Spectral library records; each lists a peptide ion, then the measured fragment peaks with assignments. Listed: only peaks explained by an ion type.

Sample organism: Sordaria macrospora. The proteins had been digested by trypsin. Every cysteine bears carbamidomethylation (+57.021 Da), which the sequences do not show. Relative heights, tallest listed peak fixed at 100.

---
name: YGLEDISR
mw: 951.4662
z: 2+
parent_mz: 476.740
mass: [86.0968, 136.0755, 143.1178, 171.1123, 175.1189, 193.0969, 215.1393, 221.0918, 243.1329, 245.0763, 245.1233, 262.1506, 334.1762, 375.2350, 415.1818, 490.2614, 601.2941, 619.3046, 732.3873, 771.3940, 789.4084]
h: [44, 100, 5, 3, 7, 9, 5, 27, 3, 1, 4, 7, 3, 20, 1, 28, 5, 43, 20, 1, 45]
ion: ["imm. L/I", "imm. Y", "int. GL-CO", "int. GL", "y(1)", "a(2)", "int. LE-CO", "b(2)", "int. LE", "int. ED", "y(2)-NH3", "y(2)", "b(3)", "y(3)", "int. GLED", "y(4)", "y(5)-H2O", "y(5)", "y(6)", "y(7)-H2O", "y(7)"]
Certainty: 0.99

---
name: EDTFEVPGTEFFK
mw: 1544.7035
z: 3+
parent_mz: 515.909
mass: [120.0809, 129.1024, 130.0864, 147.1128, 155.0811, 221.1281, 227.0659, 238.1179, 245.0761, 249.1229, 256.1285, 277.1179, 294.1801, 328.1127, 346.1255, 360.1553, 378.1641, 385.1711, 413.2097, 441.2479, 475.1794, 493.1924, 532.2419, 604.2223, 622.2372, 671.3372, 679.3087, 710.3457, 728.3625, 807.4027, 825.4121]
h: [57, 13, 9, 12, 9, 14, 6, 5, 6, 16, 5, 26, 11, 22, 16, 4, 15, 12, 18, 16, 19, 8, 11, 10, 14, 12, 7, 9, 59, 15, 100]
ion: ["imm. F", "y(1)-H2O", "y(1)-NH3", "y(1)", "int. PG", "y(3) 2+", "b(2)-H2O", "int. PGT-H2O", "b(2)", "int. TF", "int. PGT", "int. FE", "y(2)", "b(3)-H2O", "b(3)", "int. TFE-H2O", "int. TFE", "int. PGTE", "y(7) 2+", "y(3)", "b(4)-H2O", "b(4)", "int. PGTEF", "b(5)-H2O", "b(5)", "y(5)", "int. PGTEFF", "y(6)-H2O", "y(6)", "y(7)-H2O", "y(7)"]
Certainty: 0.99

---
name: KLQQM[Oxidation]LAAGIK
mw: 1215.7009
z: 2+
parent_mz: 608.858
mass: [84.0798, 86.0969, 101.1074, 129.1022, 130.0865, 147.1127, 242.1858, 260.1972, 317.2167, 388.2527, 459.2914, 479.2599, 572.3706, 576.8589, 600.3333, 719.4052, 783.4628, 829.4526, 836.4987, 847.4633, 893.5139, 900.4930, 911.5250, 940.4854, 957.5115, 958.5004, 975.5151, 1006.5916, 1024.6069, 1088.6064]
h: [58, 56, 7, 100, 25, 40, 8, 6, 14, 14, 18, 8, 5, 85, 7, 7, 15, 7, 5, 8, 15, 5, 25, 4, 26, 6, 21, 7, 24, 15]
ion: ["imm. K-NH3", "imm. L/I", "a(1)", "y(1)-H2O", "y(1)-NH3", "y(1)", "b(2)", "y(2)", "y(3)", "y(4)", "y(5)", "b(9) 2+", "y(6)", "p-CH4SO 2+", "p-NH3 2+", "y(7)", "y(8)-CH4SO", "b(7)", "b(8)-CH4SO", "y(8)", "b(9)-CH4SO", "b(8)", "y(9)-CH4SO", "b(9)-NH3", "b(9)", "y(9)-NH3", "y(9)", "b(10)-CH4SO", "y(10)-CH4SO", "y(10)"]
Certainty: 0.99